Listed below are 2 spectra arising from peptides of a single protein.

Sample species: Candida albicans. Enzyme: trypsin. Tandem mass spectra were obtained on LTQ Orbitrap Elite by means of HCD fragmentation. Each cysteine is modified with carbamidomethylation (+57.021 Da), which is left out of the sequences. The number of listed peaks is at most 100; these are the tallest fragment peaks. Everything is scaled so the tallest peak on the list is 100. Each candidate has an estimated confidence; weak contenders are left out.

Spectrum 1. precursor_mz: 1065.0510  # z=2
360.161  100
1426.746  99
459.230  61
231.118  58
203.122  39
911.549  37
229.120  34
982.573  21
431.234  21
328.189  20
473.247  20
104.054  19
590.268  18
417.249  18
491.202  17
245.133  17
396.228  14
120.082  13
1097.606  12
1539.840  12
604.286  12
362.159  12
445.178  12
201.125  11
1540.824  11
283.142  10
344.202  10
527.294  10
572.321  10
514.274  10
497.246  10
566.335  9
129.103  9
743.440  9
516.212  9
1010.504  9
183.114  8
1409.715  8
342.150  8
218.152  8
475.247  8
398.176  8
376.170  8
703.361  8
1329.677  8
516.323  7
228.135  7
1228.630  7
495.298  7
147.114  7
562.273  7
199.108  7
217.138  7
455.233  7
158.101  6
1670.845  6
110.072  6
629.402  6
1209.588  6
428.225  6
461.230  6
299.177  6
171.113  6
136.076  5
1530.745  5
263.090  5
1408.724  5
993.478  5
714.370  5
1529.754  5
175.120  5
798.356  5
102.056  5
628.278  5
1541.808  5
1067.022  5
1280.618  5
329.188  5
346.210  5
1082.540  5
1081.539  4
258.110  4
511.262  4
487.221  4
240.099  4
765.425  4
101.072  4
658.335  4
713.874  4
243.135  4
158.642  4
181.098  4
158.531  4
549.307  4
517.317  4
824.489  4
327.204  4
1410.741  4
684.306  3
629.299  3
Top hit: MVEVMLPTMDAPANLVAQAK
Assignment confidence: secure
Peak labels:
immonium Q: 101.07
immonium E: 102.06
immonium M: 104.05
y1-H2O: 129.10
y1: 147.11
internal-VA: 171.11
internal-PT-H2O: 181.10
internal-PT: 199.11
y2-NH3: 201.13
a2: 203.12
internal-ML-CO: 217.14
y2: 218.15
internal-NL: 228.14
internal-VE: 229.12
b2: 231.12
internal-ML: 245.13
internal-PAN: 283.14
internal-NLV: 327.20
internal-VEV: 328.19
y3-NH3: 329.19
b3-H2O: 342.15
internal-VML: 344.20
y3: 346.21
b3: 360.16
internal-PANL: 396.23
y4: 417.25
a4: 431.23
internal-PTMD: 445.18
b4: 459.23
internal-EVML: 473.25
internal-PANLV: 495.30
internal-PTMDA: 516.21
y5: 516.32
y11++: 549.31
a5: 562.27
internal-PANLVA: 566.34
b5: 590.27
y6: 629.40
b6: 703.36
y14++: 713.87
y14++ isotope: 714.37
y7: 743.44
y9: 911.55
y10: 982.57
y11: 1097.61
y12: 1228.63
y13: 1329.68
y14-H2O: 1408.72
y14-NH3: 1409.72
y14: 1426.75
y15: 1539.84
y16: 1670.85

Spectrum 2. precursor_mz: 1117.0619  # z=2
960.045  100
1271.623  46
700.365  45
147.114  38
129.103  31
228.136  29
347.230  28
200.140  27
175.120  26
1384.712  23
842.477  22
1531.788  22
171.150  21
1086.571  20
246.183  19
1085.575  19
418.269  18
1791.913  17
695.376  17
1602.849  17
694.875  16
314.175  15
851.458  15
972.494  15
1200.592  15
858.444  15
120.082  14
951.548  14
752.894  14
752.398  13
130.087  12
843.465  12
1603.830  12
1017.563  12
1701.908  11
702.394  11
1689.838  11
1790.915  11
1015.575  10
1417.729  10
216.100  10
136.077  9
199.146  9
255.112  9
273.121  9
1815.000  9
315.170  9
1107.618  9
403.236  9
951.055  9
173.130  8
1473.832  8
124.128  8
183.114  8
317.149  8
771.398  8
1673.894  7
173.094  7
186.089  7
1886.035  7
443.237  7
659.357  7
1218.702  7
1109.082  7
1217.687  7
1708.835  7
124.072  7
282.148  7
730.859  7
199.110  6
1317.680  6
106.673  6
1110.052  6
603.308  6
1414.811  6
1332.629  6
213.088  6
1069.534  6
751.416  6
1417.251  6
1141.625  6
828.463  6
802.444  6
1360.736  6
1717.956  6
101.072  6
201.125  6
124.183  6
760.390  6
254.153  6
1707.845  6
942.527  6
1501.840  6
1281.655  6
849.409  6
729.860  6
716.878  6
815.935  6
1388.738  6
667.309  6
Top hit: NISQTSAFIADINSAPAEIDR
Assignment confidence: secure
Peak labels:
immonium Q: 101.07
immonium F: 120.08
y1: 175.12
a2: 200.14
b2: 228.14
y2-NH3: 273.12
b3: 315.17
internal-SQT: 317.15
y3: 403.24
y5: 603.31
y6: 700.37
y7: 771.40
b8: 849.41
y8: 858.44
y9: 972.49
y10: 1085.58
y10 isotope: 1086.57
y11: 1200.59
y12: 1271.62
y13: 1384.71
y14: 1531.79
y15: 1602.85
y16: 1689.84
y17: 1790.92
y17 isotope: 1791.91
Likely co-fragmented peptide: VVDPTTFVRPIYAGNALATVK, 2+, precursor 1116.63. Ions: y1 147.11, b2 199.15, y2 246.18, b3 314.18, y3 347.23, y4 418.27, b7 760.39, b16 1701.91, b17 1815.00, b18 1886.04

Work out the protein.
Pyruvate decarboxylase (PDC11, P83779).

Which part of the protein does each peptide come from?
NISQTSAFIADINSAPAEIDR (133-153), MVEVMLPTMDAPANLVAQAK (539-558).

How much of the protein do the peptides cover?
The coverage comes to 41 of 567 residues, or 7%.